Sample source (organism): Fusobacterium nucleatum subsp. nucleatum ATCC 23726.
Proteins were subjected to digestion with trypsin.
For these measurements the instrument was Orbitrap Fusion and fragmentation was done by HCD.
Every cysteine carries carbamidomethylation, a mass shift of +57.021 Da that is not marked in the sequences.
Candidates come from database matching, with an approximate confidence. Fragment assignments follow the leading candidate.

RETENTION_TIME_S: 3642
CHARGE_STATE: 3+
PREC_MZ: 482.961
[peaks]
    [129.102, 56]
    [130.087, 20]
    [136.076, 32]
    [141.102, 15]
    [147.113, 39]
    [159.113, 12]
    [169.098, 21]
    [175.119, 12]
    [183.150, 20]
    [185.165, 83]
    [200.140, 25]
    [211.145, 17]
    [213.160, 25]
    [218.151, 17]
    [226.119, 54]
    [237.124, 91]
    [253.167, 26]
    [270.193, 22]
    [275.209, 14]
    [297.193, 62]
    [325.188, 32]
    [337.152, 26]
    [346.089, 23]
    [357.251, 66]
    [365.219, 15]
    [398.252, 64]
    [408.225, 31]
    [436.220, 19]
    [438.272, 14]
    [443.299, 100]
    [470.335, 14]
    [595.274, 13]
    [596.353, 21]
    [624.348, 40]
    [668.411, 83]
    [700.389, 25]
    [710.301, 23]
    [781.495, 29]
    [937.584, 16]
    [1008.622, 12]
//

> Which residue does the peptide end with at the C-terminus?
Lysine (K).

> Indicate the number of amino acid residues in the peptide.
Its length is 14 residues.

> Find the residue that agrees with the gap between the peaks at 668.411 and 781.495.
The gap equals 113.084 and corresponds to leucine or isoleucine (L/I), which has a residue mass of 113.084.

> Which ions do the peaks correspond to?
* 129.102 = y(1)-H2O
* 130.087 = y(1)-NH3
* 147.113 = y(1)
* 185.165 = a(2)
* 213.160 = b(2)
* 226.119 = internal PAG
* 275.209 = y(2)
* 297.193 = internal PAK
* 325.188 = internal PAGV
* 438.272 = internal VLPQ
* 443.299 = y(4)
* 668.411 = y(6)
* 781.495 = y(7)
* 937.584 = y(9)
* 1008.622 = y(10)

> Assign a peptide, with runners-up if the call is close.
* VIEPAGVLPQPAKK: confident